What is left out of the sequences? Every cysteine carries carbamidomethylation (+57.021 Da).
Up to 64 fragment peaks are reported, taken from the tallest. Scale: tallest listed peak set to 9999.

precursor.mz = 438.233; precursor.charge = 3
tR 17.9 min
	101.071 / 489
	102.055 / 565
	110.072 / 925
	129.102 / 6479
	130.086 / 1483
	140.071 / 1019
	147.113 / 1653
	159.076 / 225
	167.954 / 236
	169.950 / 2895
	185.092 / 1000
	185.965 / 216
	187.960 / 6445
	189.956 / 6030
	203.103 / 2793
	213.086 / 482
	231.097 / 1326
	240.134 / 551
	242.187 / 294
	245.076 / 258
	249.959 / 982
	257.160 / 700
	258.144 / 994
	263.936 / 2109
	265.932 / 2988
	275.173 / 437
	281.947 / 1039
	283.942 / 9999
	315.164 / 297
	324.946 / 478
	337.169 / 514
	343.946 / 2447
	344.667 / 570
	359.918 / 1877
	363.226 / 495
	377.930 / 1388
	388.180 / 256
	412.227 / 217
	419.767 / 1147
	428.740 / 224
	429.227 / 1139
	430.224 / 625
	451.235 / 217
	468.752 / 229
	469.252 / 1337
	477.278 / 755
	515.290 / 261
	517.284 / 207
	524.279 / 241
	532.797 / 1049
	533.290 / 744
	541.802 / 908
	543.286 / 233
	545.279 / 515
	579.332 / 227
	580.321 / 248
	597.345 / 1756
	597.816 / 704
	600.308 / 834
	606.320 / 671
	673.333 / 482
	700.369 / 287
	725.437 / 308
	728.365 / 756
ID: TEEDLKKGHQK, probability 99%
PTMs: none; Formula: C55H93N17O20; Calculated mass: 1311.6783 Da; Bonds covered: 10 of 10; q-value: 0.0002; Protein: Tumor susceptibility gene 101 protein (TSG101, Q99816); Precursor neutral mass: 1311.677 Da
Marked peaks: Imm-Q = 101.071, Imm-E = 102.055, Imm-H = 110.072, y1-H2O = 129.102, y1-NH3 = 130.086, y1 = 147.113, a2 = 203.103, b2-H2O = 213.086, b2 = 231.097, y2-H2O = 257.160, y2-NH3 = 258.144, y2 = 275.173, y6 2+ = 363.226, y3 = 412.227, y7 2+ = 419.767, b8 2+ = 451.235, y4 = 469.252, y8 2+ = 477.278, y9-H2O 2+ = 532.797, y9-NH3 2+ = 533.290, y9 2+ = 541.802, y5-NH3 = 580.321, y5 = 597.345, y10-NH3 2+ = 597.816, y10 2+ = 606.320, y6 = 725.437

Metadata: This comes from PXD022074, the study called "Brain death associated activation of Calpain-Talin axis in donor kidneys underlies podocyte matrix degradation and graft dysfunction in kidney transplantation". The sample was obtained from Homo sapiens. The sample: run type: fraction series; material: kidney cortex biopsy, pooled; fraction: gel slice 14. Digest: trypsin. The peptides were measured on Q Exactive HF.